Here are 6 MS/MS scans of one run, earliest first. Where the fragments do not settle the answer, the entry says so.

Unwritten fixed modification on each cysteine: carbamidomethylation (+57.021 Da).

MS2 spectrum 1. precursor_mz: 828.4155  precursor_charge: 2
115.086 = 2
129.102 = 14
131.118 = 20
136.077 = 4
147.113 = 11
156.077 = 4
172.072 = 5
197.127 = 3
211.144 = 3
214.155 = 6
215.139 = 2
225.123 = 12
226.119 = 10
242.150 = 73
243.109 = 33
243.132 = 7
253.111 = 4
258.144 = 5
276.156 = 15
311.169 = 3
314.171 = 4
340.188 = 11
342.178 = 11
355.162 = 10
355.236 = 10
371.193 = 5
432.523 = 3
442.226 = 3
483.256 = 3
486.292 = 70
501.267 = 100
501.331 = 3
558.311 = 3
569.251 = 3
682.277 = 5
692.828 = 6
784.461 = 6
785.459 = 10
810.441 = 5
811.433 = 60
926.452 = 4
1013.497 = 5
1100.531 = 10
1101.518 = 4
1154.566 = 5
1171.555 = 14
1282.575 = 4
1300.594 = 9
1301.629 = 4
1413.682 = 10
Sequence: LQIEASSDPNVPQEK isolated at M+1
Chance of being right: 0.99
Backbone bonds with an ion: 10 of 14; Protein match: Protein kinase C and casein kinase substrate in neurons protein 1 (NEMVEDRAFT_v1g229120, A7S0K6)
Annotated peaks: 501.27 -> y4, 242.15 -> b2, 811.43 -> y7, 276.16 -> y2, 1171.56 -> y11, 129.10 -> y1-H2O, 225.12 -> b2-NH3, 147.11 -> y1, 226.12 -> int(PQ), 1100.53 -> y10, 1413.68 -> y13, 355.16 -> int(PQE), 355.24 -> b3, 1300.59 -> y12, 243.13 -> int(IE), 214.16 -> a2, 1013.50 -> y9, 371.19 -> int(QIE), 1154.57 -> b11, 258.14 -> y2-H2O, 926.45 -> y8, 314.17 -> int(IEA), 1282.58 -> y12-H2O, 442.23 -> int(QIEA), 483.26 -> y4-H2O, 311.17 -> int(PNV), 197.13 -> int(VP), 215.14 -> int(IE-CO)

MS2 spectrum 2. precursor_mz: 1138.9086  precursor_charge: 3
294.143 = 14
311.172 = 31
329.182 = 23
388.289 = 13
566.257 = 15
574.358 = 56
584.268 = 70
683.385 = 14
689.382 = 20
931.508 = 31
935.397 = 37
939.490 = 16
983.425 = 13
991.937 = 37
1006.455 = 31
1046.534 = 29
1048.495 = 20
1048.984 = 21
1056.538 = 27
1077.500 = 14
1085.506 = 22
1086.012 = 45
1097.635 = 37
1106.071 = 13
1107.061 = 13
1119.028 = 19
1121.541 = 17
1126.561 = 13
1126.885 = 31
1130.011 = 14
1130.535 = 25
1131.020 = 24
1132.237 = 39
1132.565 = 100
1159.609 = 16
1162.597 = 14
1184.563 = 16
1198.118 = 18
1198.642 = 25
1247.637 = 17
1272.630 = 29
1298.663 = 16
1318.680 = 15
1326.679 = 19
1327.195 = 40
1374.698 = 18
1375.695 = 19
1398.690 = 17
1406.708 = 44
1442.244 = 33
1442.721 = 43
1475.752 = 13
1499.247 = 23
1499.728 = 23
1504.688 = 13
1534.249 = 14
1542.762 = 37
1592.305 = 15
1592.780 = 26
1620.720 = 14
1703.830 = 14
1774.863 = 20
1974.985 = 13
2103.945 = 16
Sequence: QTVSNACGTVAIVHSIANNTSQLDLEDGELKK isolated at M+2
Chance of being right: 0.99
Backbone bonds with an ion: 22 of 31; Protein match: Ubiquitin carboxyl-terminal hydrolase (NEMVEDRAFT_v1g107252, A7S784)
Annotated peaks: 1132.57 -> parent-NH3^3, 584.27 -> b6-NH3, 574.36 -> y5, 1406.71 -> y26^2, 1132.24 -> parent-H2O^3, 1542.76 -> y29^2, 1442.24 -> y27^2, 311.17 -> b3-H2O, 931.51 -> y8, 1046.53 -> y9, 1056.54 -> y19^2, 329.18 -> b3, 1499.25 -> y28^2, 1774.86 -> y16, 689.38 -> y6, 1326.68 -> y25^2, 1375.70 -> y12 M+1, 1119.03 -> b22-NH3^2, 1198.12 -> y22^2, 1374.70 -> y12, 1247.64 -> y23^2, 1184.56 -> b12-H2O, 1159.61 -> y10, 1592.31 -> y30^2, 1162.60 -> y21^2, 1534.25 -> y29-NH3^2, 1703.83 -> y15, 1504.69 -> b29-NH3^2, 1475.75 -> y13, 1106.07 -> y20^2, 388.29 -> y3, 1974.99 -> y18

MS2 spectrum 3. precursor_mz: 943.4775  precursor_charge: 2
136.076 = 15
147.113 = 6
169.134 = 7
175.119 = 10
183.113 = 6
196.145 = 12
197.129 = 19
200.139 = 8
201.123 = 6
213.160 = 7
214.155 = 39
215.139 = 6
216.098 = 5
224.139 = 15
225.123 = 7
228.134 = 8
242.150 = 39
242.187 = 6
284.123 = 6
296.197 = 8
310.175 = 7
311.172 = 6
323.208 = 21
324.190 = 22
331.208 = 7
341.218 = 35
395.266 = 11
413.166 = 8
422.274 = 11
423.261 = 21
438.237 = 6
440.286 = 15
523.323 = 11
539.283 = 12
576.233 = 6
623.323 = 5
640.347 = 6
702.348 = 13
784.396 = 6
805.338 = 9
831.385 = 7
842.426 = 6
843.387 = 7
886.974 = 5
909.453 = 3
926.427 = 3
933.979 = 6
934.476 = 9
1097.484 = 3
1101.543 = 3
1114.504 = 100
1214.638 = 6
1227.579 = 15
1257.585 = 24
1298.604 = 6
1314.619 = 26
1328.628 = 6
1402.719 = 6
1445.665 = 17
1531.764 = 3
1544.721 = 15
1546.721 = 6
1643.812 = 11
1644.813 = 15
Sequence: QIVVMSLPGEEYTQYK isolated at M+1
Chance of being right: 0.99
Backbone bonds with an ion: 12 of 15; Protein match: Agmatine deiminase (NEMVEDRAFT_v1g201408, A7RSD4)
Annotated peaks: 1114.50 -> y9, 214.16 -> a2, 242.15 -> b2, 341.22 -> b3, 1314.62 -> y11, 324.19 -> b3-NH3, 423.26 -> b4-NH3, 323.21 -> b3-H2O, 1445.67 -> y12, 1227.58 -> y10, 1644.81 -> y14 M+1, 1544.72 -> y13, 440.29 -> b4, 224.14 -> b2-H2O, 136.08 -> immonium Y, 702.35 -> y5, 539.28 -> y4, 422.27 -> b4-H2O, 1643.81 -> y14, 934.48 -> parent-NH3^2, 413.17 -> int(PGEE), 831.39 -> y6, 213.16 -> int(IV), 310.18 -> y2, 225.12 -> b2-NH3, 640.35 -> b6-H2O, 576.23 -> int(PGEEY), 438.24 -> y3, 183.11 -> int(SL-H2O), 147.11 -> y1, 201.12 -> int(SL), 933.98 -> parent-H2O^2, 284.12 -> int(PGE), 1097.48 -> y9-NH3

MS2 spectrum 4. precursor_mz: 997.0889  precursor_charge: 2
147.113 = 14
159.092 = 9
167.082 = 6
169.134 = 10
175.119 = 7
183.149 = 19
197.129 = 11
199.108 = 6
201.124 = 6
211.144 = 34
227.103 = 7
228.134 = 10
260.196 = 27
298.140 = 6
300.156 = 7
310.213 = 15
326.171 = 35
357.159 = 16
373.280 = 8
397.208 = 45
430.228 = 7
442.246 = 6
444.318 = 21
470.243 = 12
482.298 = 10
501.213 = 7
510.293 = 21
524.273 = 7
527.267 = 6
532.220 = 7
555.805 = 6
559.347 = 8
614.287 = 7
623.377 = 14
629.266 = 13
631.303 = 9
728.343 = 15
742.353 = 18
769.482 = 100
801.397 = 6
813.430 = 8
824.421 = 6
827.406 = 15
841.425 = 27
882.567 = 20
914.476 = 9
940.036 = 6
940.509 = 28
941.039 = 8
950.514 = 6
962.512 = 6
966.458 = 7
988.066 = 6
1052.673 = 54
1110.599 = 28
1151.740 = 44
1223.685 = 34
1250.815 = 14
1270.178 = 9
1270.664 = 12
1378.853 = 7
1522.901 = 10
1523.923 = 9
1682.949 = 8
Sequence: LPVCGSQVVGLIPLDAILK isolated at M+1
Chance of being right: 0.99
Backbone bonds with an ion: 16 of 18; Protein match: Formimidoyltransferase-cyclodeaminase (NEMVEDRAFT_v1g162049, A7RRV9)
Annotated peaks: 769.48 -> y7, 1052.67 -> y10, 397.21 -> int(PLDA), 1151.74 -> y11, 326.17 -> int(PLD), 211.14 -> b2, 1223.69 -> b12, 1110.60 -> b11, 841.43 -> b8, 260.20 -> y2, 510.29 -> int(PLDAI), 444.32 -> y4, 882.57 -> y8, 183.15 -> a2, 742.35 -> b7, 357.16 -> int(PVC), 310.21 -> b3, 147.11 -> y1, 1250.82 -> y12, 623.38 -> int(PLDAIL), 470.24 -> b4, 197.13 -> int(PV), 1522.90 -> y15, 169.13 -> int(PV-CO), 228.13 -> int(QV), 373.28 -> y3, 559.35 -> y5, 1682.95 -> y16, 813.43 -> a8, 501.21 -> int(PVCGS), 1378.85 -> y13, 300.16 -> int(LDA), 940.04 -> y18^2, 442.25 -> a4, 988.07 -> parent-NH3^2, 527.27 -> b5

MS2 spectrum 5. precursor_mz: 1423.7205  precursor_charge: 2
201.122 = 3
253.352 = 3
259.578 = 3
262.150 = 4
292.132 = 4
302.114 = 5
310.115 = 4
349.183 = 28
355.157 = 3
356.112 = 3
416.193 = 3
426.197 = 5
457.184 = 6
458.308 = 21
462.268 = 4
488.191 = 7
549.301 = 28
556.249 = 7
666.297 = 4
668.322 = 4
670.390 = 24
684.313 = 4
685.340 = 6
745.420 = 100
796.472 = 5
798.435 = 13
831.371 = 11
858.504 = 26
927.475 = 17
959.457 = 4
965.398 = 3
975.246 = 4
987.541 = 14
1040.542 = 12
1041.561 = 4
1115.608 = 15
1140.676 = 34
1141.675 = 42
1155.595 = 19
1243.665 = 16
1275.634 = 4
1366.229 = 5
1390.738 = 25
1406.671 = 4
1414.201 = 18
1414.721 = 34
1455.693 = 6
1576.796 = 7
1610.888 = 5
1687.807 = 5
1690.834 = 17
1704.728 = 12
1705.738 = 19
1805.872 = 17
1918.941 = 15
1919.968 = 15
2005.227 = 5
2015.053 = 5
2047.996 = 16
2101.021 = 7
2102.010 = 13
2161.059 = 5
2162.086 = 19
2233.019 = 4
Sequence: DKAEQLLELDNWFQQELPVSISSR isolated at M+1
Chance of being right: 0.99
Backbone bonds with an ion: 16 of 23; Protein match: Uncharacterized protein (NEMVEDRAFT_v1g124011, A7SMR4)
Annotated peaks: 745.42 -> y7, 1414.72 -> parent-NH3^2, 349.18 -> y3, 549.30 -> y5, 858.50 -> y8, 1390.74 -> y12, 1155.60 -> b10, 1414.20 -> parent-H2O^2, 927.48 -> b8, 1805.87 -> y15, 1690.83 -> y14, 1243.67 -> y11, 2048.00 -> y17, 1918.94 -> y16, 1115.61 -> y10, 987.54 -> y9, 798.44 -> b7, 2102.01 -> b17 M+1, 1040.54 -> b9, 2101.02 -> b17, 1576.80 -> y13, 685.34 -> b6, 1455.69 -> b12, 2161.06 -> y18, 426.20 -> b4-H2O, 462.27 -> y4, 668.32 -> b6-NH3, 262.15 -> y2, 201.12 -> int(SI)

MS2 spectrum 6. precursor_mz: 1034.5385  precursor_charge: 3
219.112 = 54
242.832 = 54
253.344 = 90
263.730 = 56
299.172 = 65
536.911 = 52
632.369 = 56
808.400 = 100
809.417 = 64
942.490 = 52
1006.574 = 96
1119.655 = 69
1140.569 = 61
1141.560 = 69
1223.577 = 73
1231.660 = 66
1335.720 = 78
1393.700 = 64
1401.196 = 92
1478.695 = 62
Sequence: YLNKETEYVPWSAALSEINFISGLLSR isolated at M+1
Chance of being right: 0.60
Competing matches: another sequence or form (confidence 0.40)
Annotated peaks: 1006.57 -> y9, 1335.72 -> y12, 1119.66 -> y10, 1231.66 -> y11-NH3, 1140.57 -> b9, 632.37 -> y6

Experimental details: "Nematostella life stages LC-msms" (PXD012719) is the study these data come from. Taxon: Nematostella vectensis. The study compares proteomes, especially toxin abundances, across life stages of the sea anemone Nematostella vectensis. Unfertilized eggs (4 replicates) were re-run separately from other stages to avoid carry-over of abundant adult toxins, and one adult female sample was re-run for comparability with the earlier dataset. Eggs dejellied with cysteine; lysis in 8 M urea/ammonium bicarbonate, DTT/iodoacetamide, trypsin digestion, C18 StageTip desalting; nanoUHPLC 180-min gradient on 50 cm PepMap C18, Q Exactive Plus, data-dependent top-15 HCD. Proteins were proteolysed with trypsin. These are HCD spectra.